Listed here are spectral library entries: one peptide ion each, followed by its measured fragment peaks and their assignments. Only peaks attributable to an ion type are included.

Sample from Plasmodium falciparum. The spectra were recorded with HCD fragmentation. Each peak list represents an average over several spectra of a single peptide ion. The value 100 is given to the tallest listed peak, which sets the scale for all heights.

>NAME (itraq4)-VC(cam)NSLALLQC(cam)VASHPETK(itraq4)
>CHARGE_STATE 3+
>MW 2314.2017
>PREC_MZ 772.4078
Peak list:
110.071 : 12.1 imm. H,
133.043 : 3.6 imm. C(cam),
145.109 : 11.3 tag ion,
216.183 : 2.8 a1,
225.098 : 3.4 int(SH),
242.150 : 3.3 int(LQ),
244.178 : 3.1 b1,
291.215 : 28.2 y1,
369.207 : 3.5 y5-H2O++,
378.212 : 2.3 y5++,
392.263 : 27.5 y2,
503.295 : 4.1 y3-H2O,
518.252 : 6.4 b3,
521.306 : 7.0 y3,
577.290 : 2.8 a4,
586.797 : 2.4 y9++,
587.271 : 7.6 b4-H2O,
600.347 : 4.0 y4-H2O,
605.284 : 16.0 b4,
618.358 : 100.0 y4,
642.315 : 2.5 y10-NH3++,
690.375 : 2.7 a5,
700.357 : 10.1 b5-H2O,
707.369 : 2.4 y11++,
718.367 : 13.2 b5,
737.407 : 4.5 y5-H2O,
755.417 : 5.1 y5,
766.736 : 2.3 precursor-NH3+++,
789.405 : 44.6 b6,
842.449 : 7.1 y6,
902.489 : 23.5 b7,
913.486 : 9.0 y7,
1012.555 : 2.6 y8,
1015.573 : 4.8 b8,
1172.584 : 2.3 y9
Posterior probability: 0.99

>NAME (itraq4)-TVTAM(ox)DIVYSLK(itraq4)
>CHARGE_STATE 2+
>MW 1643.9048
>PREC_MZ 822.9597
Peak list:
136.076 : 20.8 imm. Y,
145.109 : 39.3 tag ion,
173.129 : 4.3 int(VT-CO),
183.114 : 4.8 int(VT-H2O),
201.124 : 7.6 int(VT),
218.162 : 21.7 a1,
246.157 : 32.1 b1,
291.215 : 100.0 y1,
317.231 : 5.8 a2,
404.300 : 35.1 y2,
428.264 : 29.0 b3-H2O,
446.274 : 12.0 b3,
473.322 : 4.5 y3-H2O,
491.332 : 41.2 y3,
499.302 : 12.8 b4-H2O,
517.312 : 14.9 b4,
600.350 : 7.0 b5-CH4SO,
636.385 : 4.7 y4-H2O,
654.396 : 41.7 y4,
664.345 : 6.3 b5,
715.376 : 17.7 b6-CH4SO,
753.465 : 19.7 y5,
779.374 : 15.8 b6,
790.963 : 17.2 precursor-CH4SO++,
828.464 : 9.8 b7-CH4SO,
866.549 : 11.4 y6,
892.459 : 8.4 b7,
927.531 : 5.0 b8-CH4SO,
981.577 : 8.6 y7,
991.528 : 6.1 b8,
1064.616 : 8.8 y8-CH4SO,
1135.652 : 7.1 y9-CH4SO,
1236.699 : 8.4 y10-CH4SO
Posterior probability: 0.99

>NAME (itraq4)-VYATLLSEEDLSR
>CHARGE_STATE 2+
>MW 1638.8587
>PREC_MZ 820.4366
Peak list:
102.055 : 13.6 imm. E,
136.076 : 72.1 imm. Y,
145.109 : 100.0 tag ion,
175.120 : 45.6 y1,
199.072 : 11.5 int(SE-H2O),
216.183 : 27.9 a1,
217.083 : 15.0 int(SE),
229.119 : 14.9 int(DL),
235.109 : 17.0 int(YA),
244.179 : 41.3 b1,
375.237 : 61.6 y3,
407.243 : 35.1 b2,
478.281 : 41.5 b3,
490.264 : 17.5 y4,
561.318 : 53.6 b4-H2O,
579.330 : 29.6 b4,
619.308 : 17.8 y5,
674.404 : 17.8 b5-H2O,
692.419 : 11.2 b5,
731.318 : 16.5 y6-NH3,
835.383 : 43.0 y7,
948.466 : 47.9 y8,
1061.552 : 34.9 y9,
1162.599 : 44.3 y10,
1233.637 : 37.3 y11,
1396.700 : 53.4 y12
Posterior probability: 0.99